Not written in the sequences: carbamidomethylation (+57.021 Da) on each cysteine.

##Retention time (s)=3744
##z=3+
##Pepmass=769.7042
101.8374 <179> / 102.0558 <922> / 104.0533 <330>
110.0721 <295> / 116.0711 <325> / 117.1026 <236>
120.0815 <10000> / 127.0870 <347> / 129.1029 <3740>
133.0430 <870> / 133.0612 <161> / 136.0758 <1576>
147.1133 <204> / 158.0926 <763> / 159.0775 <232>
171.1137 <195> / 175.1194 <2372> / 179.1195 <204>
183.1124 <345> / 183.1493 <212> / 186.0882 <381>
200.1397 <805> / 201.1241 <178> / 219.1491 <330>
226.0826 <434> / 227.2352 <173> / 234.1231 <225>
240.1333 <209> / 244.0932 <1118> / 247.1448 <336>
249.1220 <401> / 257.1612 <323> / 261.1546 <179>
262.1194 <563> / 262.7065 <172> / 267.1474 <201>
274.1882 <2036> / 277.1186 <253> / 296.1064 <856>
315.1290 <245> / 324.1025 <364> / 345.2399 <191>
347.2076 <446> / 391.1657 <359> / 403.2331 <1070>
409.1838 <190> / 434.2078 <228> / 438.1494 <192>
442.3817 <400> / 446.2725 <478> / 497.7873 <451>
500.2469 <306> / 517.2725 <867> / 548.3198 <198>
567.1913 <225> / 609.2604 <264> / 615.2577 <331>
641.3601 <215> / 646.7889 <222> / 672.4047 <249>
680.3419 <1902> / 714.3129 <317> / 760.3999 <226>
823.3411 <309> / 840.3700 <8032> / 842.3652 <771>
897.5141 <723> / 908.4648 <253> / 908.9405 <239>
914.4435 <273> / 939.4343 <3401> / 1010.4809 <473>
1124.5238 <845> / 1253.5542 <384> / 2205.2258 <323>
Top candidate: AKFVAENFFENAVCYNEVR (99%)
Elemental formula: C104H151N27O31S
Share of listed intensity explained: 76%
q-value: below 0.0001
Ion assignments: {"102.0558": "immonium E", "120.0815": "immonium F", "133.0430": "immonium C(cam)", "136.0758": "immonium Y", "158.0926": "y1-NH3", "171.1137": "VA internal", "175.1194": "y1", "183.1124": "b2-NH3", "186.0882": "NA internal", "200.1397": "b2", "219.1491": "FV-CO internal", "226.0826": "EN-H2O internal", "234.1231": "NF-CO internal", "244.0932": "EN internal", "247.1448": "FV internal", "249.1220": "FE-CO internal", "257.1612": "y2-NH3", "262.1194": "NF internal", "274.1882": "y2", "277.1186": "FE internal", "296.1064": "CY-CO internal", "315.1290": "AEN internal", "324.1025": "CY internal", "347.2076": "b3", "403.2331": "y3", "446.2725": "b4", "500.2469": "y4-NH3", "517.2725": "y4", "567.1913": "CYNE internal", "680.3419": "y5", "760.3999": "b7", "823.3411": "y6-NH3", "840.3700": "y6", "939.4343": "y7", "1010.4809": "y8", "1124.5238": "y9", "1253.5542": "y10"}

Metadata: Sample conditions: material: cell pellet. Peptides were produced with trypsin as the protease. The measurements were made on Q Exactive.